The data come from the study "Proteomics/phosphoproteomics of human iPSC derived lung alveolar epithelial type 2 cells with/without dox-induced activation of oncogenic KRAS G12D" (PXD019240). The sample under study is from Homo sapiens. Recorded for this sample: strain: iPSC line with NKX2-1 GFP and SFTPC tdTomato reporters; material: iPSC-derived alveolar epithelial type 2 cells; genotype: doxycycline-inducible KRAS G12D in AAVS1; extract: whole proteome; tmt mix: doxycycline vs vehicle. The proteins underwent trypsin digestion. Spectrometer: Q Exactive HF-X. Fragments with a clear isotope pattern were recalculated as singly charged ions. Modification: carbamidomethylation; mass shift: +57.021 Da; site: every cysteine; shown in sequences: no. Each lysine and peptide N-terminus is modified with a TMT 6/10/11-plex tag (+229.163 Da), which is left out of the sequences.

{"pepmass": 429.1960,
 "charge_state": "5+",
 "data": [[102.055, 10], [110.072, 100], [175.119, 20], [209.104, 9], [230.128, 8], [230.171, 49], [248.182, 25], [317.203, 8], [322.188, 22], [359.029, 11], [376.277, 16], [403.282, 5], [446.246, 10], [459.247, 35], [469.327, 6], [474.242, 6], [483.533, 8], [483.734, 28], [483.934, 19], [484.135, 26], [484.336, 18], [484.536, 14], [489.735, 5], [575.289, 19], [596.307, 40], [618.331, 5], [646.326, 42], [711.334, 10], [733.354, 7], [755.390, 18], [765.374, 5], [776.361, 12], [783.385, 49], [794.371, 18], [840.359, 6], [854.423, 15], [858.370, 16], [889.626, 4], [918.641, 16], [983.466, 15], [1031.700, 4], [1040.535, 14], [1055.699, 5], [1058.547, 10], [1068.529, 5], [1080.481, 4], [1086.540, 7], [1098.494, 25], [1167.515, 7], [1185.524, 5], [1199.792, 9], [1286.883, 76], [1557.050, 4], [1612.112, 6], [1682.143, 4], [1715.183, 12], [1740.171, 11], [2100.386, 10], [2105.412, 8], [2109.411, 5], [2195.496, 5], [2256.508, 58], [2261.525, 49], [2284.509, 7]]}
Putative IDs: {"SEEAHAEDSVM[+15.9949]DHHFR": 0.99}
Elemental formula: C86[13C]4H133N26[15N]O32S
Theoretical neutral mass: 2140.9435 Da
Precursor error: +0.0 ppm
Share of listed intensity explained: 52%
Backbone bonds with an ion: 15 of 15
Protein: SERPINE1 mRNA-binding protein 1 (SERBP1, Q8NC51)
Location: 330-345
Observed mass: 2140.944 Da
Order not shown by the fragments: none
Assignments: 110.072 immonium H, 230.171 tag ion, 783.385 b5, 646.326 b4, 596.307 y4, 459.247 y3, 1098.494 b8, 322.188 y2, 175.119 y1, 575.289 b3, 755.390 a5, 794.371 y6-CH4SO, 858.370 y6, 854.423 b6, 983.466 b7, 711.334 y5, 446.246 b2, 102.055 immonium E, 209.104 internal AH, 317.203 b1, 230.128 y3++, 1167.515 b9-H2O, 840.359 y6-H2O, 765.374 b5-H2O, 1185.524 b9, 618.331 a4, 1080.481 b8-H2O